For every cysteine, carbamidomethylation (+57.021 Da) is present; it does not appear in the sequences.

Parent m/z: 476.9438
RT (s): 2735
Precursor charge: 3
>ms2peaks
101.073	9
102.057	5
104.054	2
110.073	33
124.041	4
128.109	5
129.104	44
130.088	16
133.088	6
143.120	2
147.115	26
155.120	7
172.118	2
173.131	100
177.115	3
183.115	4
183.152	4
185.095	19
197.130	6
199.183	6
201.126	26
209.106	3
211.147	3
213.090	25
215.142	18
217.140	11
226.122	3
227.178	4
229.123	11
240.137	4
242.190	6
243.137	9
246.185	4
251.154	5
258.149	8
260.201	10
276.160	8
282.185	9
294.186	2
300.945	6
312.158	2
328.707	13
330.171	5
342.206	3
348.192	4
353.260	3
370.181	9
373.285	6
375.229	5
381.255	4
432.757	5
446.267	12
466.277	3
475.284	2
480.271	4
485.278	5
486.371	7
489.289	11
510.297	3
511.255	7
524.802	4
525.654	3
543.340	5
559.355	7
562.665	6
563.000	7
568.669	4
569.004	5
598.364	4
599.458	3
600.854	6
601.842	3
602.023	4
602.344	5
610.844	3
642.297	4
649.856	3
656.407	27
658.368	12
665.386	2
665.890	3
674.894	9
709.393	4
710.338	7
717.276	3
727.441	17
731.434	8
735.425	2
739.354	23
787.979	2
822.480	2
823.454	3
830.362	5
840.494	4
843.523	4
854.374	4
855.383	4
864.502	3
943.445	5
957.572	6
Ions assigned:
147.115 → y1 +K
260.201 → y2 +L
373.285 → y3 +L
486.371 → y4 +I
599.458 → y5 +I
843.523 → y7 +ED
957.572 → y8 +N
543.340 → y9²⁺ +K
600.854 → y10²⁺ +D
658.368 → y11²⁺ +D
229.123 → b2 +ID
830.362 → b7
943.445 → b8 +I
129.104 → y1-H2O
130.088 → y1-NH3
242.190 → y2-H2O
649.856 → y11-NH3²⁺
201.126 → a2
102.057 → imm(E)
Candidates:
1. IDDKNEDIILLK - 99%
Explained intensity: 25% | Observed mass: 1427.810 Da
Looks chimeric with: TVEILKQDLHAPLAVEK, charge 4, m/z 476.78; its peaks: y2 276.160, b3 330.171, y3 375.229, y4 446.267, y5 559.355, y6 656.407, y7 727.441, y8 864.502

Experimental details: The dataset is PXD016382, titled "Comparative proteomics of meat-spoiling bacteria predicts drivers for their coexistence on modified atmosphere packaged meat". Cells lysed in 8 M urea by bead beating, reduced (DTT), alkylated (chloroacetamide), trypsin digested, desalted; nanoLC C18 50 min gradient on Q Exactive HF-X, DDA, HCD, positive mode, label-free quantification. The sample was digested using trypsin. Spectra were acquired by HCD fragmentation; the instrument was Q Exactive HF-X.